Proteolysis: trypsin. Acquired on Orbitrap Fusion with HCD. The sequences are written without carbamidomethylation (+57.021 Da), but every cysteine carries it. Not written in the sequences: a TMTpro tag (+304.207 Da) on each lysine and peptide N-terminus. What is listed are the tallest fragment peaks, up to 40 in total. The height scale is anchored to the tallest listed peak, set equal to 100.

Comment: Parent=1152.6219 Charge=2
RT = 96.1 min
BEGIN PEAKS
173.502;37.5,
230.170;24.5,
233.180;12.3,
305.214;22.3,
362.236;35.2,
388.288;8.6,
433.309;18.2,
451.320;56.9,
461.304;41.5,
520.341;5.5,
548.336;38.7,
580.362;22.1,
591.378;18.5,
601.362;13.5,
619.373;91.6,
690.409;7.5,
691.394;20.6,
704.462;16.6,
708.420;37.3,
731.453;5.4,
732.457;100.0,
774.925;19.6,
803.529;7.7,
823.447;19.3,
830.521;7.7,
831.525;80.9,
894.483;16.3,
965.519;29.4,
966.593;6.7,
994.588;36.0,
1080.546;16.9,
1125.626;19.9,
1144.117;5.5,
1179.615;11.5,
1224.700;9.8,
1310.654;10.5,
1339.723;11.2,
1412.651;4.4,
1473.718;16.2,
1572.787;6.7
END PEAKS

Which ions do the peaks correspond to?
{"451.320": "y1 +K", "580.362": "y2 +E", "708.420": "y3 +Q", "823.447": "y4 +D", "894.483": "y5 +A", "965.519": "y6 +A", "1080.546": "y7 +D", "1179.615": "y8 +V", "1310.654": "y9 +M", "1473.718": "y10 +Y", "1572.787": "y11 +V", "362.236": "b1 +G", "461.304": "b2 +V", "548.336": "b3 +S", "619.373": "b4 +A", "732.457": "b5 +I", "831.525": "b6 +V", "994.588": "b7 +Y", "1125.626": "b8 +M", "1224.700": "b9 +V", "1339.723": "b10 +D", "690.409": "y3-H2O", "691.394": "y3-NH3", "601.362": "b4-H2O", "433.309": "a2", "520.341": "a3", "591.378": "a4", "704.462": "a5", "803.529": "a6", "966.593": "a7", "1144.117": "precursor-NH3²⁺", "305.214": "cleaved tag"}

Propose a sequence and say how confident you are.
1. GVSAIVYMVDAADQEK 99%